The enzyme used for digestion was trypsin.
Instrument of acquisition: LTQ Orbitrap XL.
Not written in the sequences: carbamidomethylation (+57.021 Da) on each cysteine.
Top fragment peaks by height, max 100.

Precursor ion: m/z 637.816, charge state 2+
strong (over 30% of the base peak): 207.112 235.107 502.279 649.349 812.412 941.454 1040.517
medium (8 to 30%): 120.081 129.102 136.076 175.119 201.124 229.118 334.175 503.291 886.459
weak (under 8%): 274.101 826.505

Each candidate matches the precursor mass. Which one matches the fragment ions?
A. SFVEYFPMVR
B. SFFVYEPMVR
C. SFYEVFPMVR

Choice A (SFVEYFPMVR).

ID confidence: 99%
Annotation:
175.119 → y1
502.279 → y4
649.349 → y5
812.412 → y6
941.454 → y7
1040.517 → y8
235.107 → b2
334.175 → b3
207.112 → a2
201.124 → internal VE-28
229.118 → internal VE
120.081 → Imm-F
136.076 → Imm-Y